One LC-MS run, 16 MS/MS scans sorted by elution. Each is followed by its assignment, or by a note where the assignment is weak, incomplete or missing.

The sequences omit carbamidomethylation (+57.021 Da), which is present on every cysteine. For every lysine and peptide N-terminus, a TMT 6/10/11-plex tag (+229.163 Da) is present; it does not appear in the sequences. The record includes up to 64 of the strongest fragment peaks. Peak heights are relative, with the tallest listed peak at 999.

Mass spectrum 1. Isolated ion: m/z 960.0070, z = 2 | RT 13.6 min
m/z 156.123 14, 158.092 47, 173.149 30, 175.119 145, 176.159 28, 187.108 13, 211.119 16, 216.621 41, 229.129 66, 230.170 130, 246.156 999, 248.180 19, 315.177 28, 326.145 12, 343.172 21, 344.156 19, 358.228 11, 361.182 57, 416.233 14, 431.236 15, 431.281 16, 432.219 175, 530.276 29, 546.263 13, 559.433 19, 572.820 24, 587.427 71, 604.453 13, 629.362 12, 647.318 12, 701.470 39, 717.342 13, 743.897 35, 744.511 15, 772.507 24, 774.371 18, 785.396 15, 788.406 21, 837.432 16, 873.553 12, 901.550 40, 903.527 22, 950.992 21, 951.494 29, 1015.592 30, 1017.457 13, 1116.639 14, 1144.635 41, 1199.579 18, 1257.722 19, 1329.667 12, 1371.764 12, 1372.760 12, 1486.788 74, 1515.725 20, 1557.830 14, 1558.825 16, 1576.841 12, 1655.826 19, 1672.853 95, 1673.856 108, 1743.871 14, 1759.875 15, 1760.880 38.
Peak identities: 158.092 (y1-NH3), 175.119 (y1), 229.129 (y2-NH3), 230.170 (whole tag), 246.156 (y2), 343.172 (y3-H2O), 344.156 (y3-NH3), 361.182 (y3), 432.219 (y4), 559.433 (a1), 572.820 (b6²⁺), 587.427 (b1), 629.362 (b7²⁺), 701.470 (b2), 743.897 (b9²⁺), 744.511 (a3), 772.507 (b3), 774.371 (y7), 873.553 (a4), 901.550 (b4), 950.992 (p-NH3²⁺), 951.494 (p-NH3²⁺ iso1), 1015.592 (b5), 1017.457 (y9), 1116.639 (a6), 1144.635 (b6), 1257.722 (b7), 1371.764 (b8), 1372.760 (b8 iso1), 1486.788 (b9), 1557.830 (b10), 1558.825 (b10 iso1), 1655.826 (b11-NH3), 1672.853 (b11), 1673.856 (b11 iso1)
Call: KNAENELNDAN(+0.98)AR as its M+1 isotope
Confidence: 90%

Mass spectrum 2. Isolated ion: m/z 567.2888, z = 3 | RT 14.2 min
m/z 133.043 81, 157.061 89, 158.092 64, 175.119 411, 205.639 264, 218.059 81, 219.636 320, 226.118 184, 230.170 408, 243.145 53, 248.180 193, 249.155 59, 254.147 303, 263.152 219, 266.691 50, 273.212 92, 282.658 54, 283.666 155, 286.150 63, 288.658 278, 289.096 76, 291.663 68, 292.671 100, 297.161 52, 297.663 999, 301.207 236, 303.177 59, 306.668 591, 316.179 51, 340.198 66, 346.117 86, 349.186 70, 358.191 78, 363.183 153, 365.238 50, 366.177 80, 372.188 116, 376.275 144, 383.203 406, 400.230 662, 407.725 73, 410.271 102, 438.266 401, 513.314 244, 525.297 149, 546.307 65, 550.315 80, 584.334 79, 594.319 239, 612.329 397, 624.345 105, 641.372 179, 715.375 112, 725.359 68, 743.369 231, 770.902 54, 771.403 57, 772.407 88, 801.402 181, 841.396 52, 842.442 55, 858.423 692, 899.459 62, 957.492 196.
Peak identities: none
Call: unidentified

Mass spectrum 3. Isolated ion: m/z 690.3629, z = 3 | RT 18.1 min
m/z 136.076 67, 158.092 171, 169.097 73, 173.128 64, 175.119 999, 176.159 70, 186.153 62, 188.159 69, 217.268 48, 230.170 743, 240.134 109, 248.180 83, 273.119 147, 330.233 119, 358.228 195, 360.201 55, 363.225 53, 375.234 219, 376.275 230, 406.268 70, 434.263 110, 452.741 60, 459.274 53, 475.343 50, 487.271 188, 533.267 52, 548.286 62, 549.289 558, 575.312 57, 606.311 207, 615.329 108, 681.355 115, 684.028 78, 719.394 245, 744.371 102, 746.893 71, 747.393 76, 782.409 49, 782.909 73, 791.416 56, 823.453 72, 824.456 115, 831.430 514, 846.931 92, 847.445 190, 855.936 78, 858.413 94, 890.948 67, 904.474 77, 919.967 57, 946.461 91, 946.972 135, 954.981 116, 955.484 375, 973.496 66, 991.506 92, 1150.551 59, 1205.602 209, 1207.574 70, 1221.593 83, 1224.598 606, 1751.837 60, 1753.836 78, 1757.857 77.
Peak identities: 136.076 (imm Y), 158.092 (y1-NH3), 175.119 (y1), 230.170 (whole tag), 330.233 (a1), 358.228 (b1), 375.234 (y3), 459.274 (a2), 487.271 (b2), 575.312 (y5), 615.329 (b3), 681.355 (b7-NH3²⁺), 684.028 (p-H2O³⁺), 744.371 (b4), 747.393 (b8²⁺), 782.409 (y11-H2O²⁺), 782.909 (b9²⁺), 846.931 (y12-H2O²⁺), 855.936 (y12²⁺), 858.413 (b5), 890.948 (b11²⁺)
Call: QEQENYKN(+0.98)AESLR as its M+1 isotope
Confidence: 75%
Could also be: QEQENYKNAESLR as its M+2 isotope (10%)

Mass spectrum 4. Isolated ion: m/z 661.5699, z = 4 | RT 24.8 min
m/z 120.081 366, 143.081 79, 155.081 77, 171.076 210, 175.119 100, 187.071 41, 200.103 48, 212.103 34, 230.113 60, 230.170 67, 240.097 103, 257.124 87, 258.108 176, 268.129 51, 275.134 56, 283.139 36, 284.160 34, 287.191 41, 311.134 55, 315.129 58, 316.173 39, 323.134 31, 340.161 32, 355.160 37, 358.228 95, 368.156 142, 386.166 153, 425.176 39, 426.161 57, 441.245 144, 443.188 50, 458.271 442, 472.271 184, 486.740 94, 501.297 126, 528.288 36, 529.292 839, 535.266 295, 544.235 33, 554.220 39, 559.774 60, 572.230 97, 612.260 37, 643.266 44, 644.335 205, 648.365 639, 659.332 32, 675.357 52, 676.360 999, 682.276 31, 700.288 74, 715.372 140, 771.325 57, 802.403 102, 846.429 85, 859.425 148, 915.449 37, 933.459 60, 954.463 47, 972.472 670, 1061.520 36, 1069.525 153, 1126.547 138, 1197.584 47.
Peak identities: 120.081 (imm F), 143.081 (AA internal), 155.081 (GP internal), 171.076 (P(+15.99)G internal), 175.119 (y1), 187.071 (GE internal), 200.103 (AGA internal), 230.170 (whole tag), 240.097 (P(+15.99)GS-H2O internal), 257.124 (GAAG internal), 258.108 (P(+15.99)GS internal), 268.129 (GPP(+15.99) internal), 284.160 (P(+15.99)GL internal), 287.191 (b1), 315.129 (QGE internal), 355.160 (PP(+15.99)GS internal), 358.228 (b2), 386.166 (P(+15.99)GSQ internal), 441.245 (y4-NH3), 443.188 (P(+15.99)GSQG internal), 458.271 (y4), 472.271 (b3), 486.740 (y10²⁺), 501.297 (a4), 529.292 (b4), 535.266 (y11²⁺), 572.230 (P(+15.99)GSQGE internal), 644.335 (y6), 648.365 (a5), 659.332 (b5-NH3), 676.360 (b5), 715.372 (y7), 802.403 (y8), 846.429 (b7), 859.425 (y9), 915.449 (b8-H2O), 933.459 (b8), 954.463 (y10-H2O), 972.472 (y10), 1061.520 (b9), 1069.525 (y11), 1126.547 (y12), 1197.584 (y13)
Call: GANGFP(+15.99)GSQGEAGAAGPP(+15.99)GSAGEP(+15.99)GLR
Confidence: 75%

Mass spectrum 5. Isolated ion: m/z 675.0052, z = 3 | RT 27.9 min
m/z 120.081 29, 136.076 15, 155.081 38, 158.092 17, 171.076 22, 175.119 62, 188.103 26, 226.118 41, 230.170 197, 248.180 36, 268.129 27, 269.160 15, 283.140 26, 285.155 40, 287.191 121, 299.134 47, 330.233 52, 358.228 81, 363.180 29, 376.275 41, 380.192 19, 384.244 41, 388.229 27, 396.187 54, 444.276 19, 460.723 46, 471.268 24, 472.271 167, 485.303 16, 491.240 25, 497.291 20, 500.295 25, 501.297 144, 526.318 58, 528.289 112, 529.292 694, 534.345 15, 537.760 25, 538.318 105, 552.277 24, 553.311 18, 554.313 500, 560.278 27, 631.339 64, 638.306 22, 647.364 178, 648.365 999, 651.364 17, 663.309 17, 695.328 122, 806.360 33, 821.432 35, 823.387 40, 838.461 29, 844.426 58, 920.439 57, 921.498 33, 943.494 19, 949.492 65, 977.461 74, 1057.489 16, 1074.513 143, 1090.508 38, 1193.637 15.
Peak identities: none
Call: no peptide assigned

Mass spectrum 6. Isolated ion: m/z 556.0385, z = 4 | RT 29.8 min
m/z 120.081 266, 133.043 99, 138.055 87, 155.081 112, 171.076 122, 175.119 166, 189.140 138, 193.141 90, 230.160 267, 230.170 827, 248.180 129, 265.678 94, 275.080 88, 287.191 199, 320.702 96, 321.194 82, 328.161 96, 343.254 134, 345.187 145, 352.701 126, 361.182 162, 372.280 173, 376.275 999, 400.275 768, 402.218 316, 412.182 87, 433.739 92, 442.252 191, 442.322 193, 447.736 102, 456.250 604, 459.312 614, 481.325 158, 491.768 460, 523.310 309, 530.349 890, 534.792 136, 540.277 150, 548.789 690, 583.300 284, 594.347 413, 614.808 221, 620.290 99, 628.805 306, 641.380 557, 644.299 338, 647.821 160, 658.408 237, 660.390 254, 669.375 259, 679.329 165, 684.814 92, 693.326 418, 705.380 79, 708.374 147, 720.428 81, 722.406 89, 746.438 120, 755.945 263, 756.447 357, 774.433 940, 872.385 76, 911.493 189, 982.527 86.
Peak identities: 133.043 (imm C(cam)), 230.170 (whole tag), 275.080 (NC internal), 287.191 (b1), 372.280 (a2), 376.275 (y1), 400.275 (b2), 447.736 (b6-NH3²⁺), 456.250 (b6²⁺), 459.312 (y2-CH4SO), 491.768 (b7²⁺), 523.310 (y2), 530.349 (y3-CH4SO), 540.277 (b8-NH3²⁺), 548.789 (b8²⁺), 594.347 (y3), 620.290 (b9-NH3²⁺), 628.805 (b9²⁺), 658.408 (y4-CH4SO), 660.390 (b4), 684.814 (b10-NH3²⁺), 693.326 (b10²⁺), 705.380 (y4-NH3), 722.406 (y4), 746.438 (a5), 774.433 (b5), 911.493 (b6), 982.527 (b7)
Call: GLPYNHANCEIQAM(+15.99)K as its M+1 isotope
Confidence: 99%

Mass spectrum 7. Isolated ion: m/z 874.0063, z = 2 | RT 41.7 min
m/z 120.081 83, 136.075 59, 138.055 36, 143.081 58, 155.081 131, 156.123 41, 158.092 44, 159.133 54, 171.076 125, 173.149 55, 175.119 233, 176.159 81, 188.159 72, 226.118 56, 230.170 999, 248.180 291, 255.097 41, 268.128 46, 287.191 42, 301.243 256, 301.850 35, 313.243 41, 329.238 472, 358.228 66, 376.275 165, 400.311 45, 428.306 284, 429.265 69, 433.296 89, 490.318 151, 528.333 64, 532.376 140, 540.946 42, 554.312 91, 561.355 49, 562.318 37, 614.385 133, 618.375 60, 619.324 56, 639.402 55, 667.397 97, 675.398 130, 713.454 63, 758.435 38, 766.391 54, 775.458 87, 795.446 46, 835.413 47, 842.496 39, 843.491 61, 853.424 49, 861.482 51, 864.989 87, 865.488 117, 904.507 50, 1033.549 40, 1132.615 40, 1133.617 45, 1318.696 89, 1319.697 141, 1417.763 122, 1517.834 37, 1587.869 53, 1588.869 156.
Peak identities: 158.092 (y1-NH3), 175.119 (y1), 230.170 (whole tag), 301.243 (a1), 329.238 (b1), 400.311 (a2), 428.306 (b2), 532.376 (y2), 614.385 (b3), 713.454 (b4), 758.435 (y4-NH3), 775.458 (y4), 842.496 (b5), 864.989 (p-NH3²⁺), 865.488 (p-NH3²⁺ iso1), 904.507 (y5), 1033.549 (y6), 1132.615 (y7), 1133.617 (y7 iso1), 1318.696 (y8), 1319.697 (y8 iso1), 1417.763 (y9)
Call: VVWVEENEKR as its M+1 isotope
Confidence: 99%

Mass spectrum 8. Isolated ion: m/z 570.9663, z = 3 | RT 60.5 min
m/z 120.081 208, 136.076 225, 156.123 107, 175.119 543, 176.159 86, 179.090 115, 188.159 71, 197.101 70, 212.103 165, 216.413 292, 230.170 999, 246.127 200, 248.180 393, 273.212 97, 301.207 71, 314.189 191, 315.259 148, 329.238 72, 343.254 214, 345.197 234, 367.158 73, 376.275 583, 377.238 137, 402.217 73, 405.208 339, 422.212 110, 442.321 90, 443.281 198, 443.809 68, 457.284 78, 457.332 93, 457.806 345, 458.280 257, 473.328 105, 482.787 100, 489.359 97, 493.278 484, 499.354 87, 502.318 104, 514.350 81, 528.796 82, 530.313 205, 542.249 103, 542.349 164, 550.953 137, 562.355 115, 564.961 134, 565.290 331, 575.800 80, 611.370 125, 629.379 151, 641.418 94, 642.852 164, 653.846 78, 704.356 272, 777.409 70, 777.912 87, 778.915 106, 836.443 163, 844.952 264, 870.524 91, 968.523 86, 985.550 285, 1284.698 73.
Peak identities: 175.119 (y1), 230.170 (whole tag), 315.259 (a1), 343.254 (b1), 405.208 (y3), 493.278 (b6²⁺), 499.354 (b2), 528.796 (b7²⁺), 542.249 (y9²⁺), 564.961 (p-H2O³⁺), 565.290 (p-NH3³⁺), 611.370 (b3-NH3), 653.846 (b9²⁺), 870.524 (b5), 968.523 (b6-NH3), 985.550 (b6)
Call: IRELEDALDTER and a sodium ion in place of a proton (+21.982 Da), position not fixed by the fragments
Confidence: 90%

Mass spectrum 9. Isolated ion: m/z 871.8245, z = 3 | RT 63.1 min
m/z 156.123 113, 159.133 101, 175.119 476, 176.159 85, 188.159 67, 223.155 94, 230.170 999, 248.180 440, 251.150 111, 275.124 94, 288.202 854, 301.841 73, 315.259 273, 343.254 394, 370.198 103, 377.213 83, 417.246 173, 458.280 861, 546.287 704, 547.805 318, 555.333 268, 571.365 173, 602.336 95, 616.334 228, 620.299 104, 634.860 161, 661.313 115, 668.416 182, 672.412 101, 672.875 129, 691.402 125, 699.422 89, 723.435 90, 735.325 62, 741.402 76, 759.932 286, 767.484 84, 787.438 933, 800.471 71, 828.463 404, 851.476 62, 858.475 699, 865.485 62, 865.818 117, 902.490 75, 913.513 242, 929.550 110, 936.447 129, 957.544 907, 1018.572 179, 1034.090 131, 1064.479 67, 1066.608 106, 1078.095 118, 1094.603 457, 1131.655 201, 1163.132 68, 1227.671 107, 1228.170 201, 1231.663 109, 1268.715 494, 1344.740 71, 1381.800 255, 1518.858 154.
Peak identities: 175.119 (y1), 223.155 (HL-CO internal), 230.170 (whole tag), 251.150 (HL internal), 275.124 (HH internal), 288.202 (y2), 315.259 (a1), 343.254 (b1), 417.246 (y3), 458.280 (b2), 546.287 (y4), 547.805 (b8²⁺), 571.365 (b3), 602.336 (KDE internal), 616.334 (b9²⁺), 634.860 (y8²⁺), 661.313 (y5), 672.412 (b4), 672.875 (b10²⁺), 691.402 (y9²⁺), 723.435 (HLKD internal), 741.402 (b11²⁺), 759.932 (y10²⁺), 787.438 (b5), 828.463 (y11²⁺), 858.475 (b6), 865.485 (p-H2O³⁺), 865.818 (p-NH3³⁺), 913.513 (y13²⁺), 929.550 (a7), 957.544 (b7), 1018.572 (y6), 1034.090 (b14²⁺), 1066.608 (a8), 1078.095 (y16²⁺), 1094.603 (b8), 1131.655 (y7), 1163.132 (b16²⁺), 1231.663 (b9), 1268.715 (y8), 1344.740 (b10), 1381.800 (y9), 1518.858 (y10)
Call: LDITDAVHHLHLKDEEIR as its M+1 isotope
Confidence: 99%

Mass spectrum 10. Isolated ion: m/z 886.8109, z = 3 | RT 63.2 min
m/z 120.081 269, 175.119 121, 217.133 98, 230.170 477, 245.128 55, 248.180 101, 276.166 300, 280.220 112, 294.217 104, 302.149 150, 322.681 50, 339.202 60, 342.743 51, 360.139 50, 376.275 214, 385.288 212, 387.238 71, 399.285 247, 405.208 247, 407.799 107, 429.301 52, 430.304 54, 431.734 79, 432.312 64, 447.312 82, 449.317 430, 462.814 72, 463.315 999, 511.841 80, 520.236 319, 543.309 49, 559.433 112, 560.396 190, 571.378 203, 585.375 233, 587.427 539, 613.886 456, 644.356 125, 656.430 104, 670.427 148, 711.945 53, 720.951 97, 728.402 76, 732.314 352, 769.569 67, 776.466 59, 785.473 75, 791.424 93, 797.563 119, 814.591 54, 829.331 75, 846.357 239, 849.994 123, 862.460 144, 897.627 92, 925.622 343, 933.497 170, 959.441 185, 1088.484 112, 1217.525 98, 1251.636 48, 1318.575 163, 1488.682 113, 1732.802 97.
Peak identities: 120.081 (imm F), 175.119 (y1), 217.133 (PF-CO internal), 230.170 (whole tag), 245.128 (PF internal), 276.166 (y2), 294.217 (b1²⁺), 302.149 (PFG internal), 339.202 (PLQ internal), 342.743 (b2²⁺), 360.139 (TEE internal), 399.285 (b3²⁺), 405.208 (y3), 463.315 (b4²⁺), 511.841 (b5²⁺), 520.236 (y4), 559.433 (a1), 585.375 (b6²⁺), 587.427 (b1), 613.886 (b7²⁺), 670.427 (b8²⁺), 711.945 (b9-H2O²⁺), 720.951 (b9²⁺), 732.314 (y6), 769.569 (a3), 776.466 (b10-H2O²⁺), 785.473 (b10²⁺), 797.563 (b3), 829.331 (y7-NH3), 846.357 (y7), 849.994 (b11²⁺), 897.627 (a4), 925.622 (b4), 959.441 (y8), 1088.484 (y9), 1217.525 (y10), 1318.575 (y11), 1488.682 (y13), 1732.802 (y15)
Call: KPLQPFGLTEEINPDDETR as its M+1 isotope
Confidence: 99%

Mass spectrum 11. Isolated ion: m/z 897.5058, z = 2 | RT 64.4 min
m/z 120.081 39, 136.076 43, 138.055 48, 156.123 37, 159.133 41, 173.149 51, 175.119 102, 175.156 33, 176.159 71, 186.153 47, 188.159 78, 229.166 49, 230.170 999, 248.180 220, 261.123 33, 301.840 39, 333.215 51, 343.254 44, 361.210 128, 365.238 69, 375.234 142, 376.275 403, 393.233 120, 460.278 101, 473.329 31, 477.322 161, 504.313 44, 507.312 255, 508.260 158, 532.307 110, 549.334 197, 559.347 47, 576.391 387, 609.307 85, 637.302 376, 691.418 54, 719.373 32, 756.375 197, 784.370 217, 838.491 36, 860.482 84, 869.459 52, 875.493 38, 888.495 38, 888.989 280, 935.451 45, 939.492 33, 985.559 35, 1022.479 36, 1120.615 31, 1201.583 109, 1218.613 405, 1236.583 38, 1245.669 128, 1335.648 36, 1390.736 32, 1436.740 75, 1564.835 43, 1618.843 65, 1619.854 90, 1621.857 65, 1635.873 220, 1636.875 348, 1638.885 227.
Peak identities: 120.081 (imm F), 136.076 (imm Y), 230.170 (whole tag), 365.238 (a1), 376.275 (y1), 393.233 (b1), 477.322 (y2), 532.307 (b2-NH3), 549.334 (b2), 576.391 (y3), 691.418 (y4), 838.491 (y5), 888.495 (p-H2O²⁺), 888.989 (p-NH3²⁺), 939.492 (b5-NH3), 985.559 (y6), 1201.583 (b7-NH3), 1218.613 (b7), 1245.669 (y8)
Call: YRPYFFDVTK
Confidence: 99%

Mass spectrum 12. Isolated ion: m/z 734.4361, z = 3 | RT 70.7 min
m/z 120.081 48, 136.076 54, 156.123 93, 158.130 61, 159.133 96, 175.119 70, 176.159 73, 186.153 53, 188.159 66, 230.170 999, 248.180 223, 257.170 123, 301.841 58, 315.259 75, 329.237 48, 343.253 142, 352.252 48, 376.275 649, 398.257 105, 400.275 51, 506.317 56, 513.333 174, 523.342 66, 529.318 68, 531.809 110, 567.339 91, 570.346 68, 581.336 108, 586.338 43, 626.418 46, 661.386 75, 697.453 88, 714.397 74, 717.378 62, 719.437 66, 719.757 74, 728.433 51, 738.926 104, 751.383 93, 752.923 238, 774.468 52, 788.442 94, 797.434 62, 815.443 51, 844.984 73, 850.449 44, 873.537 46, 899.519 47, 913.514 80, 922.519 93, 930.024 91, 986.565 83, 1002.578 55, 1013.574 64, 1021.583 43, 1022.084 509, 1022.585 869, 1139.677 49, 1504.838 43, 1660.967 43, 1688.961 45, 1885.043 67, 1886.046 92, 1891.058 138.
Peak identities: 120.081 (imm F), 136.076 (imm Y), 230.170 (whole tag), 257.170 (y2²⁺), 315.259 (a1), 343.253 (b1), 376.275 (y1), 506.317 (b2), 513.333 (y2), 531.809 (y7²⁺), 570.346 (b5²⁺), 626.418 (y3), 697.453 (y4), 728.433 (p-H2O³⁺), 752.923 (b8²⁺), 788.442 (b9²⁺), 797.434 (YKFE internal), 844.984 (b10²⁺), 913.514 (b11²⁺), 930.024 (y11²⁺), 1139.677 (b5), 1504.838 (b8), 1660.967 (a10), 1688.961 (b10)
Call: LYKFEITEALHK, carrying a sodium ion in place of a proton (+21.982 Da) at an undetermined site
Confidence: 90%

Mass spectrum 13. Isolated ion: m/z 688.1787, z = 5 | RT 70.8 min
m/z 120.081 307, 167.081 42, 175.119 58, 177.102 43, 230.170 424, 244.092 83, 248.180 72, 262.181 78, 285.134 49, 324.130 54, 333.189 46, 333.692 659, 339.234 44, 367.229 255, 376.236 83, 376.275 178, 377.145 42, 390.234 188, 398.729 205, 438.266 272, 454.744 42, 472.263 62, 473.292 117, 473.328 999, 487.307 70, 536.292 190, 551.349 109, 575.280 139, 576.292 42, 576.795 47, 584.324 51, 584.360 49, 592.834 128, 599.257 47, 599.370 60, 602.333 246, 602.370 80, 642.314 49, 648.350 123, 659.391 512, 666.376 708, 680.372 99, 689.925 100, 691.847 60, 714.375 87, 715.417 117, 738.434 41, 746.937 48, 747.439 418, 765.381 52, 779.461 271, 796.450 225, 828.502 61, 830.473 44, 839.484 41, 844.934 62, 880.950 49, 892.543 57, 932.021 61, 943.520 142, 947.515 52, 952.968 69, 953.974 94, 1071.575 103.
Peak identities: 120.081 (imm F), 230.170 (whole tag), 285.134 (FH internal), 324.130 (HGE internal), 333.692 (b4²⁺), 339.234 (a1), 367.229 (b1), 376.275 (y1), 390.234 (b5²⁺), 398.729 (y5²⁺), 438.266 (b2), 472.263 (y6²⁺), 473.292 (KD internal), 473.328 (y2), 487.307 (EK internal), 536.292 (y8²⁺), 551.349 (b3), 584.324 (y9-NH3²⁺), 584.360 (y3-H2O), 592.834 (y9²⁺), 602.333 (EKD internal), 602.370 (y3), 659.391 (y4), 666.376 (b4), 689.925 (b8²⁺), 715.417 (LEKD internal), 738.434 (b9-H2O²⁺), 747.439 (b9²⁺), 779.461 (b5), 796.450 (y5), 830.473 (b11-H2O²⁺), 839.484 (b11²⁺), 892.543 (b6), 932.021 (b14²⁺), 943.520 (y6), 1071.575 (y8)
Call: HALDLLEKDPSAGGFNQLGAFHGEPK as its M+1 isotope
Confidence: 65%
Could also be: HALDLLEKDPSAGGFN(+0.98)QLGAFHGEPK (15%); HALDLLEKDPSAGGFNQ(+0.98)LGAFHGEPK (10%)

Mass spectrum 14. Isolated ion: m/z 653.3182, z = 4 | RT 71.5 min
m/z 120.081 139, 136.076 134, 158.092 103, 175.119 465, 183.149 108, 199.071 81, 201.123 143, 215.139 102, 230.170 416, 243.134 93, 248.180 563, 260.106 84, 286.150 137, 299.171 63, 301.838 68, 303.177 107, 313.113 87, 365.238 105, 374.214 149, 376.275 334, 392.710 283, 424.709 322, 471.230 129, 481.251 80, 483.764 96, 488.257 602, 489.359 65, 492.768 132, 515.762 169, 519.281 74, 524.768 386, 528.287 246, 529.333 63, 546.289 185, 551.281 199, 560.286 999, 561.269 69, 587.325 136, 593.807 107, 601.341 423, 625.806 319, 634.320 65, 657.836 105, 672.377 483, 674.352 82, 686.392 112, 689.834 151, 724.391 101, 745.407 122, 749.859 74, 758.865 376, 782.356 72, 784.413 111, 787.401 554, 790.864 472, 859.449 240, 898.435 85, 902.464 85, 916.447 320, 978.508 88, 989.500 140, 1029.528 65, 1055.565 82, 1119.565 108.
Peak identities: 158.092 (y1-NH3), 175.119 (y1), 201.123 (IS internal), 215.139 (LE-CO internal), 230.170 (whole tag), 243.134 (LE internal), 260.106 (MQ internal), 286.150 (y2-NH3), 299.171 (AIN internal), 303.177 (y2), 374.214 (y3), 424.709 (b5²⁺), 471.230 (y4-NH3), 481.251 (b6²⁺), 488.257 (y4), 515.762 (b7-H2O²⁺), 524.768 (b7²⁺), 551.281 (b8-H2O²⁺), 560.286 (b8²⁺), 601.341 (y5), 625.806 (b9²⁺), 672.377 (y6), 689.834 (b10²⁺), 782.356 (b12-NH3²⁺), 784.413 (b5-CH4SO), 787.401 (y7), 790.864 (b12²⁺), 898.435 (y8-H2O), 916.447 (y8), 1029.528 (y9), 1055.565 (b8-CH4SO), 1119.565 (b8)
Call: RM(+15.99)EADISAMQSDLEDAINAQR as its M+1 isotope
Confidence: 99%

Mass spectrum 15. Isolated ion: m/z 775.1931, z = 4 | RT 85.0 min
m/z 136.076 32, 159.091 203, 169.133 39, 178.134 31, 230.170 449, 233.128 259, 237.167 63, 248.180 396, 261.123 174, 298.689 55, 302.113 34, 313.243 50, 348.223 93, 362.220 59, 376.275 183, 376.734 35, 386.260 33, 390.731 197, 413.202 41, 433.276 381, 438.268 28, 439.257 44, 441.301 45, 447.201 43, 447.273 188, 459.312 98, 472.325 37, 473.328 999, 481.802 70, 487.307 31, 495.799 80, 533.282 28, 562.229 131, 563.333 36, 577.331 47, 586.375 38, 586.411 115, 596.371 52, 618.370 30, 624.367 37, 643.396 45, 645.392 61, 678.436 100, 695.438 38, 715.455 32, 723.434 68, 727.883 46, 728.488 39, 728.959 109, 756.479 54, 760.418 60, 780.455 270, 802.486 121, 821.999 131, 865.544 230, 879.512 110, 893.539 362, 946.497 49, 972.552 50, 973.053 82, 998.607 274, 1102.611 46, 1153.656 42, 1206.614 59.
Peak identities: 136.076 (imm Y), 159.091 (imm W), 230.170 (whole tag), 233.128 (PY-CO internal), 237.167 (y2²⁺), 261.123 (PY internal), 302.113 (WD internal), 362.220 (b5²⁺), 376.275 (y1), 390.731 (b6²⁺), 413.202 (PVSE internal), 438.268 (b7-H2O²⁺), 441.301 (TK-H2O internal), 447.201 (PYW internal), 447.273 (b7²⁺), 459.312 (TK internal), 473.328 (y2), 495.799 (b8²⁺), 562.229 (PYWD internal), 577.331 (b9²⁺), 586.411 (y3), 596.371 (a4), 624.367 (b4), 645.392 (WTK internal), 678.436 (y8²⁺), 695.438 (a5), 715.455 (y4), 723.434 (b5), 727.883 (b11²⁺), 728.959 (y9²⁺), 760.418 (DWTK internal), 780.455 (b6), 802.486 (y5), 821.999 (y10²⁺), 865.544 (a7), 879.512 (y11²⁺), 893.539 (b7), 972.552 (y12²⁺), 973.053 (y12²⁺ iso1), 998.607 (y7), 1102.611 (y14²⁺), 1153.656 (b9)
Call: HGSLVGIPYWDWTKPVSELPK as its M+1 isotope
Confidence: 99%

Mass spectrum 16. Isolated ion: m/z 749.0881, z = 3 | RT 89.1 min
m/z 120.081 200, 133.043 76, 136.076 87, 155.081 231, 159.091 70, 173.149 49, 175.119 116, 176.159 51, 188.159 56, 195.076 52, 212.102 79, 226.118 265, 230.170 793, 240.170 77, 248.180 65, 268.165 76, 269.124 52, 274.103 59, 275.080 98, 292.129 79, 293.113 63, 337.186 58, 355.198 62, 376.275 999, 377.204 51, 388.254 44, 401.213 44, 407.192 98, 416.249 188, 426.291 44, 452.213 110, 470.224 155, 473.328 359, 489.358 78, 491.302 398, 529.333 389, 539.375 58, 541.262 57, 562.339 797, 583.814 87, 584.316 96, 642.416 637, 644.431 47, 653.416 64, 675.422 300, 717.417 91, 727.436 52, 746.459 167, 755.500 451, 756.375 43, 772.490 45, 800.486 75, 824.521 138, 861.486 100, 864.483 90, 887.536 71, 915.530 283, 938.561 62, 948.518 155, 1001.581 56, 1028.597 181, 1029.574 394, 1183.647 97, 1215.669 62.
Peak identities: 133.043 (imm C(cam)), 155.081 (PG internal), 159.091 (imm W), 212.102 (NP internal), 230.170 (whole tag), 268.165 (PGL internal), 269.124 (NPG internal), 274.103 (SDA internal), 275.080 (CN internal), 355.198 (PGLS internal), 376.275 (y1), 388.254 (a1), 416.249 (b1), 470.224 (PGLSD internal), 491.302 (y2), 529.333 (b2), 541.262 (PGLSDA internal), 562.339 (y3), 642.416 (b3), 675.422 (y4), 746.459 (y5), 755.500 (b4), 861.486 (y6), 887.536 (a5), 915.530 (b5), 948.518 (y7), 1001.581 (a6), 1029.574 (b6), 1183.647 (b8), 1215.669 (y10)
Call: WLLLCNPGLSDAIADK as its M+1 isotope
Confidence: 99%

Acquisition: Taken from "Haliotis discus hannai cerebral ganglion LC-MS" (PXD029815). The sample comes from Haliotis discus hannai. Sample details: run type: fraction series; material: cerebral ganglion; time of day: 00:00 (group D) and 12:00 (group L) mixed in TMT set. The digest was prepared with trypsin. MS instrument: LTQ FT | fragmentation: HCD.